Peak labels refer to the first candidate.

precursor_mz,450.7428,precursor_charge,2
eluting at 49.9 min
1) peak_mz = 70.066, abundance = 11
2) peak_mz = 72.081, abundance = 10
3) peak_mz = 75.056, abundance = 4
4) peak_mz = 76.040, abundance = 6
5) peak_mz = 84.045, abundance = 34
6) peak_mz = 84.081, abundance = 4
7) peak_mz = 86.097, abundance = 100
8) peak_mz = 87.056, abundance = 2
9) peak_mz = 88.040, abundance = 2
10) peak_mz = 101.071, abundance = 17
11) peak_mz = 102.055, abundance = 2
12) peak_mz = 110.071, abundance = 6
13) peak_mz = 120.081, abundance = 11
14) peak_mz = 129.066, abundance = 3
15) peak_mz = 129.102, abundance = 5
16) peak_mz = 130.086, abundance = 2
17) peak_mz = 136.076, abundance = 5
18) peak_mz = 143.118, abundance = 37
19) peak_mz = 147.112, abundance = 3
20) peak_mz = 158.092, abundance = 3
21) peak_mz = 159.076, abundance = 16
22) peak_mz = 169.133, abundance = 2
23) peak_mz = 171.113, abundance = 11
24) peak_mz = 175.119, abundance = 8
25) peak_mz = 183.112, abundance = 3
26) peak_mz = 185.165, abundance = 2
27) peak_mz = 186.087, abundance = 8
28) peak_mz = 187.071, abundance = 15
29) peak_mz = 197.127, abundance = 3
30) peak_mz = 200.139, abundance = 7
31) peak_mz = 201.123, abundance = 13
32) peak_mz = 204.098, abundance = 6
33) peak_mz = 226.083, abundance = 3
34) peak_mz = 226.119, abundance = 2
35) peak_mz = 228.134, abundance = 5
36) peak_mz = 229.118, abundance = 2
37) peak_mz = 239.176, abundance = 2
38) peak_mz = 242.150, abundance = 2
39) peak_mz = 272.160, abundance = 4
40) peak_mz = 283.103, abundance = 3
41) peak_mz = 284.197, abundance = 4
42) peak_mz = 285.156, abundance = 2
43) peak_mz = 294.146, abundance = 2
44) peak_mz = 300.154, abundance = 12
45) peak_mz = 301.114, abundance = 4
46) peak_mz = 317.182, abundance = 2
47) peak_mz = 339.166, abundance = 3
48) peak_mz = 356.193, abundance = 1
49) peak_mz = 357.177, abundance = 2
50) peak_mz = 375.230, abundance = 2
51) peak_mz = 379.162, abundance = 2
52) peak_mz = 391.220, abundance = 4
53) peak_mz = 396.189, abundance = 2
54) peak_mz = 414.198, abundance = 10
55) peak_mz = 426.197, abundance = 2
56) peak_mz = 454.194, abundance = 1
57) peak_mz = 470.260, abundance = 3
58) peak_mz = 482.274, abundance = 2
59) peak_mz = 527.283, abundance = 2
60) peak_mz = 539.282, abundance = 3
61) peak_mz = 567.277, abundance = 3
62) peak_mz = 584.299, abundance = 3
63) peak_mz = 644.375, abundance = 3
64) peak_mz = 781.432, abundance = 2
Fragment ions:
y1+	76.040
Q-NH3 immonium	84.045
L/I immonium	86.097
N immonium	87.056
Q immonium	101.071
a2+	143.118
b2+	171.113
y2-H2O+	186.087
y2-NH3+	187.071
int. NL-CO	200.139
y2+	204.098
int. NL	228.134
int. LQ	242.150
int. E[Carbamidomethyl]N-H2O	283.103
b3+	284.197
y3-NH3+	300.154
int. E[Carbamidomethyl]N	301.114
y3+	317.182
int. NLQ	356.193
y4-NH3+	414.198
b4+	470.260
int. ILE[Carbamidomethyl]N	527.283
b5-NH3+	567.277
b5+	584.299
Leading candidate: GILE[Carbamidomethyl]NLQG (60%) or [Carbamidomethyl]-GILENLQG (30%)
Protein: Uncharacterized protein (PTTT1_LOCUS39300, A0A8J9SEX7)
Location: 170-177
Measured neutral mass: 899.471 Da

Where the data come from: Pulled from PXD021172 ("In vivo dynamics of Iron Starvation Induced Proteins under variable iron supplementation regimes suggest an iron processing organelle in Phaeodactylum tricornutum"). This sample is of Phaeodactylum tricornutum origin. Proteins were subjected to digestion with trypsin. MS instrument: Q Exactive Plus.